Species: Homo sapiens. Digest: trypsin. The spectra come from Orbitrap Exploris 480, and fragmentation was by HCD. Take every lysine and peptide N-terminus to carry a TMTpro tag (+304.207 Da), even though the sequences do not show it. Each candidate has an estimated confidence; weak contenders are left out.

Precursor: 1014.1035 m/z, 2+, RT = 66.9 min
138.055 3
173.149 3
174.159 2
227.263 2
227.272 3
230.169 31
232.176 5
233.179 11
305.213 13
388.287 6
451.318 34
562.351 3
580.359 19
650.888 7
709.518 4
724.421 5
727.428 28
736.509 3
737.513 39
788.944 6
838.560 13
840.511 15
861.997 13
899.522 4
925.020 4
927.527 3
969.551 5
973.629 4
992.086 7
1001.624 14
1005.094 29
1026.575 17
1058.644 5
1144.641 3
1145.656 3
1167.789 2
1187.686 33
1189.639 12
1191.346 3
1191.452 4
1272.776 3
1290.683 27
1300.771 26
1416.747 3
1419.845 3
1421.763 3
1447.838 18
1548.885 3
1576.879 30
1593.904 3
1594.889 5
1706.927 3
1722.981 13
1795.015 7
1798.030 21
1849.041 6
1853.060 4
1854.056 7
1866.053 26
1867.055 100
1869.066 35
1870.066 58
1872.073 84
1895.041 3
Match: KTYGEIFEK
ID confidence: 99%
Runners-up: none
PTMs: only the fixed ones; Molecular formula: C76[13C]21H154N14[15N]6O25; Precursor error: +0.2 ppm; Share of listed intensity explained: 46%; Cleavages seen: 8 of 8; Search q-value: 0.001; Organism: Homo sapiens; Order not fixed by the main ion series: none
Annotated peaks: [(305.21, "tag ion"), (451.32, "y1"), (562.35, "y2-18"), (580.36, "y2"), (650.89, "b6^2+"), (709.52, "a1"), (724.42, "b7^2+"), (727.43, "y3"), (737.51, "b1"), (788.94, "b8^2+"), (838.56, "b2"), (840.51, "y4"), (969.55, "y5"), (973.63, "a3"), (1001.62, "b3"), (1005.09, "prec-18^2+"), (1026.58, "y6"), (1058.64, "b4"), (1187.69, "b5"), (1189.64, "y7"), (1272.78, "a6"), (1290.68, "y8"), (1300.77, "b6"), (1419.85, "a7"), (1447.84, "b7"), (1548.89, "a8"), (1576.88, "b8")]